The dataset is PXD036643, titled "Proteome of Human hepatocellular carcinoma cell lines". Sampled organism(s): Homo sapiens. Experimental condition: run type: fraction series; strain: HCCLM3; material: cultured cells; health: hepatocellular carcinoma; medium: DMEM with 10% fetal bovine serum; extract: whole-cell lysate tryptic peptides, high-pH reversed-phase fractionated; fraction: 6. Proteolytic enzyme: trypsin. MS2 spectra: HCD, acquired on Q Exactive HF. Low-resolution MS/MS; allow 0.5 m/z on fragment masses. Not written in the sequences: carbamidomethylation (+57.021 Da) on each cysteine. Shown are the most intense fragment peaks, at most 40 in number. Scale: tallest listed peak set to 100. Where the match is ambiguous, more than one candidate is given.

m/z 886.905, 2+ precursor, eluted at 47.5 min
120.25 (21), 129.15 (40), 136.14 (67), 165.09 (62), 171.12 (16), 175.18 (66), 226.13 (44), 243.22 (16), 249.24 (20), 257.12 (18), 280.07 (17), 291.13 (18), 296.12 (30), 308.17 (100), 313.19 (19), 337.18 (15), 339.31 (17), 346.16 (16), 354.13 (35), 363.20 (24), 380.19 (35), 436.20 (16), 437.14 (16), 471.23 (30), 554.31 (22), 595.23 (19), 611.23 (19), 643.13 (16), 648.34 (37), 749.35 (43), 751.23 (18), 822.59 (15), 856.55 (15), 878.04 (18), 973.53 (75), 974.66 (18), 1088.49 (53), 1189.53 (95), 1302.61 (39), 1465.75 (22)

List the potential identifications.
1) FCYLTDSHTSVVGMR 0.99

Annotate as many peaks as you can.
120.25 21 unknown
129.15 40 unknown
136.14 67 Imm-Y
165.09 62 unknown
171.12 16 unknown
175.18 66 y1
226.13 44 unknown
243.22 16 unknown
249.24 20 unknown
257.12 18 unknown
280.07 17 a2
291.13 18 b2-NH3
296.12 30 unknown
308.17 100 b2
313.19 19 unknown
337.18 15 unknown
339.31 17 unknown
346.16 16 y3-NH3
354.13 35 unknown
363.20 24 y3
380.19 35 unknown
436.20 16 unknown
437.14 16 unknown
471.23 30 b3
554.31 22 unknown
595.23 19 y11++
611.23 19 unknown
643.13 16 unknown
648.34 37 y6
749.35 43 y7
751.23 18 unknown
822.59 15 unknown
856.55 15 unknown
878.04 18 precursor-H2O++
973.53 75 y9
974.66 18 y9 isotope
1088.49 53 y10
1189.53 95 y11
1302.61 39 y12
1465.75 22 y13